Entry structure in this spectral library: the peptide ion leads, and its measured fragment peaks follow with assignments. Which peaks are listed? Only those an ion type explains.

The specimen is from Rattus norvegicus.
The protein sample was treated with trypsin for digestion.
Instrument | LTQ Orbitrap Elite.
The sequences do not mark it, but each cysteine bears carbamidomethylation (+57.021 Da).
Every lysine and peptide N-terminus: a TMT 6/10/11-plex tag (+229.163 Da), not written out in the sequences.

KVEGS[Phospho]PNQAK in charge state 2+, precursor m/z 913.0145
```text
864.0244(9999) precursor-98^2
230.1701(3432) intact tag
786.4667(3381) y5
941.5811(2715) b5-98
587.4279(1616) b1
376.2756(1586) y1
447.3141(1003) y2
815.5392(944) b3
686.5017(604) b2
575.3760(555) y3
904.0150(468) precursor-18^2
559.4359(431) a1
872.5602(385) b4
101.0705(338) immonium Q
640.8782(329) b8-98^2
658.5034(251) a2
```
Posterior probability: 0.99

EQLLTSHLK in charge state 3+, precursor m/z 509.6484
```text
110.0711(9999) immonium H
489.3600(8974) y2
376.2759(8193) y1
600.3553(6274) b3
487.2717(5781) b2
230.1702(4599) intact tag
713.4437(3801) b4
814.4922(2568) b5
313.7130(2551) y3^2
626.4193(1798) y3
901.5193(1660) b6
572.3613(1625) a3
359.2128(1509) b1
883.5099(1466) b6-18
225.0981(973) int. SH
796.4774(873) b5-18
357.2278(798) y4^2
223.1551(764) int. HL-28
197.1032(756) int. SH-28
407.7484(683) y5^2
251.1504(490) int. HL
459.2772(434) a2
685.4489(431) a4
331.2198(390) a1
786.4927(383) a5
873.5283(370) a6
```
Posterior probability: 0.99

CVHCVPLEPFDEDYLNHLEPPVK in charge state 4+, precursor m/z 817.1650
```text
669.4496(9999) y4
393.6828(4924) b4^2
626.3270(3381) b3
443.2168(3210) b5^2
885.4254(2839) b5
110.0711(2798) immonium H
183.1496(2656) int. PL-28
786.3588(2595) b4
376.2758(2549) y1
340.1878(2324) int. PLE
230.1699(2284) intact tag
313.6690(2062) b3^2
798.4943(1938) y5
572.3956(1810) y3
780.4837(1688) y5-18
133.0432(1549) immonium C(cam)
489.2729(1448) b2
911.5905(1238) y6
211.1445(1151) int. PL
136.0759(960) immonium Y
120.0808(958) immonium F
489.2014(928) int. EPFD
964.4828(881) b6-18
390.2029(867) b1
360.1580(843) int. PFD
475.3471(715) y2
612.8156(674) b8^2
604.2292(666) int. PFDED
```
Posterior probability: 0.99

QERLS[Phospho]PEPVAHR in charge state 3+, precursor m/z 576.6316
```text
543.9724(9999) precursor-98^3
413.2426(8168) b5-98^2
175.1190(4821) y1
579.3362(4274) y5
110.0711(4104) immonium H
805.4325(4101) y7
322.1899(3530) b3^2
230.1700(3254) intact tag
526.2913(1463) b7-98^2
659.8708(1125) b10-98^2
290.1717(761) y5^2
626.3475(708) b3-17
624.3535(696) b9-98^2
378.7327(666) b4^2
728.3971(635) b11-98^2
383.2142(594) y3
562.3123(571) y5-17
112.0873(532) immonium R-17
487.2704(514) b2
708.3785(512) y6
295.1522(503) y2-17
574.8168(503) b8-98^2
690.3645(462) y6-18
358.2283(446) b1
102.0552(446) immonium E
227.1033(437) int. PE
366.1887(423) y3-17
158.0930(421) y1-17
739.4314(404) b4-17
```
Posterior probability: 0.99

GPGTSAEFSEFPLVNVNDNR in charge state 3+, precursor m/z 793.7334
```text
120.0807(9999) immonium F
1040.5492(6264) y9
829.4263(5805) b7
289.1620(3308) y2
230.1703(3025) intact tag
830.4190(2983) y7
700.3844(2871) b6
731.3441(2375) y6
183.1493(2129) int. PL-28
211.1442(2053) int. PL
1192.5696(2051) b10
102.0549(1896) immonium E
629.3463(1709) b5
976.4948(1149) b8
943.4965(1081) y8
611.3359(1077) b5-18
1187.6167(1012) y10
175.1191(1009) y1
542.3138(878) b4
217.0820(846) int. SE
518.2327(814) y4
1045.5166(709) b9-18
201.0872(704) int. AE
617.3017(682) y5
801.4329(680) a7
1164.5736(669) a10
1339.6350(666) b11
1063.5251(643) b9
424.2554(627) int. PLVN
199.0716(610) int. SE-18
1023.5268(572) y9-17
520.7773(533) y9^2
272.1356(533) y2-17
310.2129(498) int. PLV
948.4991(487) a8
714.3186(474) y6-17
672.3871(473) a6
287.1925(456) b1
1174.5566(426) b10-18
1316.6630(425) y11
```
Posterior probability: 0.99

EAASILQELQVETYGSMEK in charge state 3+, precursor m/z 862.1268
```text
701.4027(9999) b5
814.4863(6913) b6
780.4115(6591) y5
1071.5880(4465) b8
376.2753(4455) y1
588.3184(3967) b4
505.3179(3562) y2
242.1495(3283) int. LQ
258.1081(2946) int. QE
230.1698(2890) intact tag
942.5445(2785) b7
943.4746(2712) y6
1173.5643(2517) y8
371.1919(2226) int. LQE
723.3906(2209) y4
1044.5204(2091) y7
636.3582(1913) y3
101.0706(1900) immonium Q
1184.6724(1733) b9
683.3923(1443) b5-18
501.2867(1373) b3
136.0755(1176) immonium Y
673.4072(1137) a5
1272.6342(978) y9
570.3078(809) b4-18
1312.7273(685) b10
200.1391(659) int. QV-28
1155.5526(641) y8-18
359.2127(585) b1
102.0547(571) immonium E
353.1810(570) int. LQE-18
183.1125(566) int. SI-18
228.1337(561) int. QV
430.2497(558) b2
240.0974(512) int. QE-18
229.1174(499) int. VE
762.4014(489) y5-18
1400.6902(486) y10
230.1128(453) int. AAS
914.5519(391) a7
487.3073(377) y2-18
201.1231(349) int. SI
1054.5680(345) b8-17
```
Posterior probability: 0.99